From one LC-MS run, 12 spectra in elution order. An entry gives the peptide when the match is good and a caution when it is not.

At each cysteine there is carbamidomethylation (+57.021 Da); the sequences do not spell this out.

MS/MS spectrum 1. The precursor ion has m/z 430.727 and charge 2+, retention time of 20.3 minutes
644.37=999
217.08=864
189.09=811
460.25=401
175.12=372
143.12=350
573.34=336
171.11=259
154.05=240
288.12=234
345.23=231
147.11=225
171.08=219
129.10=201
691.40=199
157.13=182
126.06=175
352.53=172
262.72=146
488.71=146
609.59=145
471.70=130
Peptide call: SEALDVAR
Chance of being right: 99%
Close rivals: none
Peaks accounted for: 644.37 y6; 217.08 b2; 189.09 a2; 460.25 y4; 175.12 y1; 143.12 int VA-CO; 573.34 y5; 171.11 int VA; 288.12 b3; 345.23 y3

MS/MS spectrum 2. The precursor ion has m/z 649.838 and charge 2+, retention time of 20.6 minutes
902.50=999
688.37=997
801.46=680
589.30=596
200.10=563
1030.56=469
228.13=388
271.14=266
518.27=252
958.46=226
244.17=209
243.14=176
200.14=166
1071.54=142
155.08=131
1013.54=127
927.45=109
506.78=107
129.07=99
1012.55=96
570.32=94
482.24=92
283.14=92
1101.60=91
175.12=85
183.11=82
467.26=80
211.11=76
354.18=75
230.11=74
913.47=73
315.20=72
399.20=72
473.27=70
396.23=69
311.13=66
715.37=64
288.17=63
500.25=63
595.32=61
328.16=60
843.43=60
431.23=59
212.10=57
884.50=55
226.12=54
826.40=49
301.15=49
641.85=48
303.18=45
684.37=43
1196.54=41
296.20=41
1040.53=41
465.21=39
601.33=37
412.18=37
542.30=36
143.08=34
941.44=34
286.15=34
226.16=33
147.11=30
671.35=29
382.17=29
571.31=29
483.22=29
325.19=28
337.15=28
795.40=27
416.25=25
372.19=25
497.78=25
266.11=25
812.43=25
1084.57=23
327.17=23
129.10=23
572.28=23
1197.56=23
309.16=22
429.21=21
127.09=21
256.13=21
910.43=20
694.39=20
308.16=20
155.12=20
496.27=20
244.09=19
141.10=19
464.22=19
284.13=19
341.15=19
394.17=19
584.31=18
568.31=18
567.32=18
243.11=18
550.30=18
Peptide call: LNIDQNQGTAPK
Chance of being right: 75%
Close rivals: none
Peaks accounted for: 228.13 b2; 958.46 y9; 244.17 y2; 200.14 a2; 1071.54 y10; 211.11 b2-NH3; 315.20 y3; 473.27 y5; 715.37 y7; 843.43 y8; 826.40 b7; 601.33 y6; 941.44 y9-NH3; 226.16 y2-H2O; 147.11 y1; 416.25 y4; 129.10 y1-H2O; 584.31 b5

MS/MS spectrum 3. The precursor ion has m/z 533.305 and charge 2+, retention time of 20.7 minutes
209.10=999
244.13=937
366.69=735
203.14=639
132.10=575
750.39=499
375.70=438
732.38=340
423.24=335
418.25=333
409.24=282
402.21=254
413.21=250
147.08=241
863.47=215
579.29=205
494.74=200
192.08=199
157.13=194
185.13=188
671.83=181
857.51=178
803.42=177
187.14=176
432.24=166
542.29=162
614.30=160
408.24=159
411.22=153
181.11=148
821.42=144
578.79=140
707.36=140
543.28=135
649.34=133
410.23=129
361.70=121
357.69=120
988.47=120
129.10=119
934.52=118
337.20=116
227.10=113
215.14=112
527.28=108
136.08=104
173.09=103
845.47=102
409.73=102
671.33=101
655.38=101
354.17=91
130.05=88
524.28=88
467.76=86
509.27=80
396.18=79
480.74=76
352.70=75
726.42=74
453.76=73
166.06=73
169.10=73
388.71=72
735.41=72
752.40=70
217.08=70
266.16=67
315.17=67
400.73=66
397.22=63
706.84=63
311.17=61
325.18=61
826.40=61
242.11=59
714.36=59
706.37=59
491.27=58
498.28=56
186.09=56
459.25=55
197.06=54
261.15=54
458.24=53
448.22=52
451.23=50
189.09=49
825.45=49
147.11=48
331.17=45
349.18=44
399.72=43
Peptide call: AHKPGSATIAL
Chance of being right: 99%
Close rivals: none
Peaks accounted for: 209.10 b2; 366.69 b8-H2O++; 203.14 y2; 132.10 y1; 750.39 b8; 375.70 b8++; 732.38 b8-H2O; 423.24 b9-H2O++; 863.47 b9; 185.13 y2-H2O; 857.51 y9; 187.14 int TI-CO; 432.24 b9++; 181.11 a2; 649.34 b7; 934.52 b10; 337.20 b3; 215.14 int TI; 527.28 int PGSATI; 173.09 int AT; 845.47 b9-H2O; 467.76 b10++; 266.16 int HK; 325.18 b7++; 242.11 int PGS; 491.27 b5; 459.25 b10-NH3++

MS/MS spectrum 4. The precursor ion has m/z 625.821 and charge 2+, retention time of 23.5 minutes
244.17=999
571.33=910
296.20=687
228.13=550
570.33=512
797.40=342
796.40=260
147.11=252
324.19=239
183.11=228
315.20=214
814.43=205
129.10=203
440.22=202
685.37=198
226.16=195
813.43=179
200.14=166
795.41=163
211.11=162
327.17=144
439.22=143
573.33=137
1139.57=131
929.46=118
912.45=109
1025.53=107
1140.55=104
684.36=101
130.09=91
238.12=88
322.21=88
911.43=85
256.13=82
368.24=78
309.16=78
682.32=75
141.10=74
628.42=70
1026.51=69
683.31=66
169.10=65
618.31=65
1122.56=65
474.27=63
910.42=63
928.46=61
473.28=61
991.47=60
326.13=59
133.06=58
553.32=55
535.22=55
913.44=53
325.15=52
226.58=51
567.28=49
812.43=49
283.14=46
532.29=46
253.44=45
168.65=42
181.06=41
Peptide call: LNIDQ[-17.0265]NPGTAPK
Chance of being right: 15%
Close rivals: LN[-17.0265]IDQNPGTAPK [15%]
Peaks accounted for (top candidate): 244.17 y2; 228.13 b2; 570.33 y6; 147.11 y1; 324.19 b3-NH3; 315.20 y3; 129.10 y1-H2O; 226.16 y2-H2O; 200.14 a2; 795.41 y8; 211.11 b2-NH3; 327.17 int PGTA; 439.22 b4-NH3; 684.36 y7; 130.09 y1-NH3; 238.12 int PGT-H2O; 256.13 int PGT; 910.42 y9; 473.28 y5; 567.28 b5

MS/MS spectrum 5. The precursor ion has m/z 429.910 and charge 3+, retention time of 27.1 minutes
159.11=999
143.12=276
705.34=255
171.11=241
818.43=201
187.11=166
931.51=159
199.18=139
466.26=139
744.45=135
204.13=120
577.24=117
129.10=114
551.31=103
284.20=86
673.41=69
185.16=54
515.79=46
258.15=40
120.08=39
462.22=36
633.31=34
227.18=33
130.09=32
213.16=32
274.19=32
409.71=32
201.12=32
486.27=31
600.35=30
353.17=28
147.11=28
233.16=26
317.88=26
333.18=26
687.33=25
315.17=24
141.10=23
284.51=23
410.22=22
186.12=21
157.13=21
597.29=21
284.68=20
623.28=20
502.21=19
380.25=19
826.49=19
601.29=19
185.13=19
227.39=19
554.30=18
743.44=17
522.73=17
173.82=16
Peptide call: SVAVLIKDEEGK
Chance of being right: 99%
Close rivals: none
Peaks accounted for: 159.11 a2; 143.12 int VA-CO; 705.34 y6; 171.11 int VA; 818.43 y7; 187.11 b2; 931.51 y8; 199.18 int LI-CO; 466.26 y8++; 204.13 y2; 577.24 y5; 129.10 y1-H2O; 551.31 y10++; 284.20 int AVL; 185.16 int VL-CO; 515.79 y9++; 258.15 b3; 462.22 y4; 227.18 int LI; 130.09 y1-NH3; 213.16 int VL; 409.71 y7++; 353.17 y6++; 147.11 y1; 333.18 y3; 687.33 y6-H2O; 315.17 y3-H2O; 186.12 y2-H2O; 502.21 int KDEE; 826.49 b8

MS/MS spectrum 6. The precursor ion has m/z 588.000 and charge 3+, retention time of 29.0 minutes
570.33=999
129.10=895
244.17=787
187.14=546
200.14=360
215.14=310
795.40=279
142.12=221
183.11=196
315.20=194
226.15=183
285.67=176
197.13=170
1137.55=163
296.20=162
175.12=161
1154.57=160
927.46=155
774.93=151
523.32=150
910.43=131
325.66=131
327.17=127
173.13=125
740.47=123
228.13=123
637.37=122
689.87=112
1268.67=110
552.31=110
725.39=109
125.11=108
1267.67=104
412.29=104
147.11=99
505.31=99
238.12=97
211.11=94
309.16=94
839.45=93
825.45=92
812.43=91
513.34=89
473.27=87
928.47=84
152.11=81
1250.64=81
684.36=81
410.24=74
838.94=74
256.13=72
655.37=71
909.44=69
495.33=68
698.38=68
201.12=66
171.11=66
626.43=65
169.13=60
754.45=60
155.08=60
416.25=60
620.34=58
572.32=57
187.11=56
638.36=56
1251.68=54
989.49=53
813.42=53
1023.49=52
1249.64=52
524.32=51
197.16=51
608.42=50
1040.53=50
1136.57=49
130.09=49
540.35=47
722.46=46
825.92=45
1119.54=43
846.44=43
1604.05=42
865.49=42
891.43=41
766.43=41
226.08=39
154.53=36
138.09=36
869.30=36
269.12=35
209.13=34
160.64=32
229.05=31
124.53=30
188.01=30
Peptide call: LT[-18.0106]VAKLNIDQNPGTAPK
Chance of being right: 20%
Close rivals: LTVAKLNID[-18.0106]QNPGTAPK [15%]
Peaks accounted for (top candidate): 570.33 y6; 129.10 y1-H2O; 244.17 y2; 200.14 int AK; 795.40 y8-NH3; 183.11 int T[-18.0106]V; 315.20 y3; 226.15 y2-H2O; 285.67 y6++; 197.13 b2; 1137.55 y11-NH3; 296.20 b3; 1154.57 y11; 927.46 y9; 774.93 y15-NH3++; 910.43 y9-NH3; 327.17 int PGTA; 228.13 y5-H2O++; 689.87 y13-NH3++; 1268.67 y12 13C; 552.31 y6-H2O; 725.39 y14-NH3++; 1267.67 y12; 412.29 int VAKL; 147.11 y1; 238.12 int PGT-H2O; 812.43 y8; 473.27 y5; 1250.64 y12-NH3; 684.36 y7; 256.13 int PGT; 909.44 y9-H2O; 495.33 b5; 698.38 y13++; 171.11 int VA; 169.13 a2; 155.08 int PG; 416.25 y4; 1023.49 y10-NH3; 1249.64 y12-H2O; 608.42 b6; 1040.53 y10; 1136.57 y11-H2O; 130.09 y1-NH3; 722.46 b7; 269.12 int NPG

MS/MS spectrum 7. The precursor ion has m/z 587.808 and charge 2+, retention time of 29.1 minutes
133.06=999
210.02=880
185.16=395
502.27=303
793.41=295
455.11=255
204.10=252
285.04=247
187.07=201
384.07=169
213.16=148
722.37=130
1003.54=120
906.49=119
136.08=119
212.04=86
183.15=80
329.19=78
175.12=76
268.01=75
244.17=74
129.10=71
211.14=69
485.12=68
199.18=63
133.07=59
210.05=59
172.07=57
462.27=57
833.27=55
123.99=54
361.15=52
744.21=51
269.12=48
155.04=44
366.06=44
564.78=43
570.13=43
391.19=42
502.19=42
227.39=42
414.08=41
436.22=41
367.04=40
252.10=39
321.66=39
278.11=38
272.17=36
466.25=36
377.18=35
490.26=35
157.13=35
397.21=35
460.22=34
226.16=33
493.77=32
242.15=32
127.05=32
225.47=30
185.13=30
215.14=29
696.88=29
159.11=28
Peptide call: GNPLAQQHGPR
Chance of being right: 99%
Close rivals: none
Peaks accounted for: 502.27 y9++; 793.41 y7; 722.37 y6; 1003.54 y9; 906.49 y8; 329.19 y3; 175.12 y1; 172.07 b2; 269.12 b3; 155.04 b2-NH3; 436.22 b5-NH3; 252.10 b3-NH3; 272.17 y2; 466.25 y4; 397.21 y7++; 493.77 y9-NH3++

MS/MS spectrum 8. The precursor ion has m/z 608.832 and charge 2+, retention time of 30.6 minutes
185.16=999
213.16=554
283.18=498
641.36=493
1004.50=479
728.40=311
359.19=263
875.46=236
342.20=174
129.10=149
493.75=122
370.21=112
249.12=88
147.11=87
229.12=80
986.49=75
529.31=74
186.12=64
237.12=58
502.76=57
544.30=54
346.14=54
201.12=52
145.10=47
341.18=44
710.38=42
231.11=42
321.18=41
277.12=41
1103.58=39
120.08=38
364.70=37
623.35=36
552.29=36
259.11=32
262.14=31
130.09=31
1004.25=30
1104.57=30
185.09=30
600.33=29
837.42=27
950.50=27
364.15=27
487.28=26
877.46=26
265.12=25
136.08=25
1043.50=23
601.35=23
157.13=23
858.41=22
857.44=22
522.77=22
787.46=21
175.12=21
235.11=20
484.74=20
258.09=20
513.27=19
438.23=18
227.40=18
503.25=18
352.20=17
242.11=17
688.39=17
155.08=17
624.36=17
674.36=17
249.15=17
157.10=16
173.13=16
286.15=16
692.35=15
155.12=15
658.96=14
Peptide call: LVEFSPGKPDK
Chance of being right: 99%
Close rivals: none
Peaks accounted for: 185.16 a2; 213.16 b2; 283.18 int PGK; 641.36 y6; 1004.50 y9; 728.40 y7; 359.19 y3; 875.46 y8; 342.20 b3; 129.10 y1-H2O; 493.75 y9-H2O++; 370.21 int SPGK; 249.12 int EF-CO; 147.11 y1; 229.12 int VE; 986.49 y9-H2O; 186.12 int GK; 502.76 y9++; 544.30 y5; 346.14 int EFS-H2O; 201.12 int VE-CO; 341.18 y3-H2O; 710.38 y7-H2O; 321.18 y6++; 277.12 int EF; 1103.58 y10; 120.08 imm(F); 364.70 y7++; 623.35 y6-H2O; 552.29 y10++; 259.11 int EF-H2O; 262.14 y2; 130.09 y1-NH3; 185.09 int SP; 364.15 int EFS; 487.28 y4; 857.44 y8-H2O; 235.11 int FS; 438.23 y8++; 242.11 int SPG; 155.08 int PG; 157.10 int SP-CO

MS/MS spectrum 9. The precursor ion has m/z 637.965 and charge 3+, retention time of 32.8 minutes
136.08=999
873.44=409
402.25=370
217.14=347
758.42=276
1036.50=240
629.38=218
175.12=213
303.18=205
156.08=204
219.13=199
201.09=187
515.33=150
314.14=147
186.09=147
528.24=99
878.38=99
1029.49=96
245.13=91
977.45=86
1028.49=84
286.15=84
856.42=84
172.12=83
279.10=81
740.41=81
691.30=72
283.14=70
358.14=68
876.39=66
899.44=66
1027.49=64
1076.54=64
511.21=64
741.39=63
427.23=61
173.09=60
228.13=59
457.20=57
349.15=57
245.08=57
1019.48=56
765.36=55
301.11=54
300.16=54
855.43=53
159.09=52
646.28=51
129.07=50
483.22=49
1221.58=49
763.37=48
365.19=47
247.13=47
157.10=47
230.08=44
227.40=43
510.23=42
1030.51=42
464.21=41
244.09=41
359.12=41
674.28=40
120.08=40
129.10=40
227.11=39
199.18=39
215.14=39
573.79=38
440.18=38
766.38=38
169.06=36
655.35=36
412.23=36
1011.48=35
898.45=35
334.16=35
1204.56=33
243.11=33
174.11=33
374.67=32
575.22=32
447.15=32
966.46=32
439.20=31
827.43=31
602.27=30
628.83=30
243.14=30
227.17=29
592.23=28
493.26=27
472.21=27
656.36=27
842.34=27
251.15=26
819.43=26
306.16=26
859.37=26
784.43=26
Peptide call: VGANDAYGQYDENLVQR
Chance of being right: 99%
Close rivals: none
Peaks accounted for: 136.08 imm(Y); 873.44 y7; 402.25 y3; 758.42 y6; 1036.50 y8; 629.38 y5; 175.12 y1; 303.18 y2; 515.33 y4; 186.09 int AN; 528.24 b6; 286.15 y2-NH3; 856.42 y7-NH3; 279.10 int YD; 740.41 y6-H2O; 691.30 b7; 358.14 int GAND; 876.39 b9; 511.21 b6-NH3; 741.39 y6-NH3; 228.13 b3; 457.20 b5; 349.15 int YGQ; 245.08 int DE; 1019.48 y8-NH3; 301.11 int AND; 855.43 y7-H2O; 129.07 int GA; 1221.58 y10; 157.10 b2; 230.08 int ND; 510.23 b6-H2O; 244.09 int EN; 674.28 b7-NH3; 129.10 a2; 573.79 y9-H2O++; 440.18 b5-NH3; 1204.56 y10-NH3; 243.11 int GAN; 439.20 b5-H2O; 472.21 int DENL

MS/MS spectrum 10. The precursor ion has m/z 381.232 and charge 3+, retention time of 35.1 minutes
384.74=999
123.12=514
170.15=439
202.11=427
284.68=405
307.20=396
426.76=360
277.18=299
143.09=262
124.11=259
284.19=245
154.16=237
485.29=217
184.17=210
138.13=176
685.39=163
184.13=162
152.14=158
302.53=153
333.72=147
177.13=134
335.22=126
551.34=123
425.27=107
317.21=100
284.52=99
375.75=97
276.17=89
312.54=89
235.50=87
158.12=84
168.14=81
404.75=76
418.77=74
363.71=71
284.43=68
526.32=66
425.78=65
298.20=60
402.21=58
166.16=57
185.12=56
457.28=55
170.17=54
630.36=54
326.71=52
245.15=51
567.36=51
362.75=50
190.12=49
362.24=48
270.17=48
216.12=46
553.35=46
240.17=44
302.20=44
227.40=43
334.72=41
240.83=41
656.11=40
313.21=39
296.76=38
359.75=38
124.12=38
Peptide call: IELELKNIGL
Chance of being right: 30%
Close rivals: none
Peaks accounted for: 384.74 y7-H2O++

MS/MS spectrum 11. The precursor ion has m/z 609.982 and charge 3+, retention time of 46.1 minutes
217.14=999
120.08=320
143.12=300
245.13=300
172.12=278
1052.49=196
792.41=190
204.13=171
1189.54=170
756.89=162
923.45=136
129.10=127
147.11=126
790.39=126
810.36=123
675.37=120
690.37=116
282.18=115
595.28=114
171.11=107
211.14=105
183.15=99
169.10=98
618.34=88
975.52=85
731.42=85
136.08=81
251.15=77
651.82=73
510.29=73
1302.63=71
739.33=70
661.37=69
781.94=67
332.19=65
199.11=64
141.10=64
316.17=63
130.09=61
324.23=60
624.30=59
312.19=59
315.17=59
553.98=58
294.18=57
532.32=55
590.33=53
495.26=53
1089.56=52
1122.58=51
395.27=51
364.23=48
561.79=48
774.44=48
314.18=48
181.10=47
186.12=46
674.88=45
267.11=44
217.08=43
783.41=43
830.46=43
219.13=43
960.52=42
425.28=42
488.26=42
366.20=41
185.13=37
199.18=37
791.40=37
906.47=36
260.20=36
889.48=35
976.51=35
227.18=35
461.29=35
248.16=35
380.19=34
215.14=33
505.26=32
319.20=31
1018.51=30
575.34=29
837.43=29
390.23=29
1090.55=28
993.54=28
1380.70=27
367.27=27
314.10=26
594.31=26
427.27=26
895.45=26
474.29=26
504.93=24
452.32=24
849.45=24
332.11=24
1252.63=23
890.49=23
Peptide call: MIAPILHEIADEYQGK
Chance of being right: 75%
Close rivals: none
Peaks accounted for: 217.14 a2; 245.13 b2; 1052.49 y9; 792.41 y14++; 204.13 y2; 1189.54 y10; 756.89 y13++; 923.45 y8; 129.10 y1-H2O; 147.11 y1; 810.36 y7; 282.18 int IAP; 595.28 y10++; 211.14 int PI; 183.15 int PI-CO; 169.10 int AP; 136.08 imm(Y); 251.15 int LH; 651.82 y11++; 1302.63 y11; 739.33 y6; 332.19 y3; 141.10 int AP-CO; 316.17 b3; 130.09 y1-NH3; 324.23 int PIL; 624.30 y5; 315.17 y3-NH3; 590.33 int PILHE; 495.26 y4; 395.27 int IAPI; 364.23 int ILH; 314.18 y3-H2O; 186.12 y2-H2O; 267.11 int HE; 783.41 y14-H2O++; 185.13 int IA; 199.18 int IL-CO; 227.18 int IL; 461.29 int PILH; 380.19 int LHE; 505.26 y13+++ 13C; 504.93 y13+++

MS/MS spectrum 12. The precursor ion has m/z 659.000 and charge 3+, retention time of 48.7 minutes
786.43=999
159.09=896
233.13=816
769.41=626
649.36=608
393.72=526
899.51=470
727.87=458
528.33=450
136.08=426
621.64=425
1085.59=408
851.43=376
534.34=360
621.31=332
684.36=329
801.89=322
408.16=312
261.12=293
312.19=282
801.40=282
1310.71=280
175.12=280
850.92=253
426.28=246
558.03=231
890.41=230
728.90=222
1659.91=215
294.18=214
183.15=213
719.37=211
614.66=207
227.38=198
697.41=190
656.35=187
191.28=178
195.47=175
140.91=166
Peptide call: IPYM[+15.9949]SGPQWLHDFVLR
Chance of being right: 99%
Close rivals: none
Peaks accounted for: 786.43 y6; 159.09 imm(W); 233.13 int PY-CO; 769.41 y6-NH3; 649.36 y5; 393.72 y6++; 899.51 y7; 727.87 y12++; 136.08 imm(Y); 621.64 y15+++ 13C; 1085.59 y8; 534.34 y4; 621.31 y15+++; 684.36 y11++; 801.89 y13++ 13C; 408.16 int PYM[+15.9949]; 261.12 int PY; 801.40 y13++; 1310.71 y10; 175.12 y1; 890.41 b8; 183.15 a2; 719.37 y12-NH3++

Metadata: Species listed for the study: Escherichia coli and Saccharomyces cerevisiae. The study asks whether the Pol32 subunit of DNA polymerase delta contains a phosphorylation-regulated RPA-binding module that promotes break-induced replication. Recombinant Trx-Pol32 RBM fusion protein, expressed in E. coli, was phosphorylated in vitro by different TAP-tagged yeast kinases. Phosphorylation sites were then mapped by mass spectrometry. Conditions of this sample: material: recombinant Trx-Pol32 RBM (aa 248-264) fusion protein expressed in E. coli; treatment: in vitro kinase reaction with TAP-tagged Rim11. The digestion used trypsin. Spectra were acquired by HCD fragmentation; the instrument was Orbitrap Exploris 480.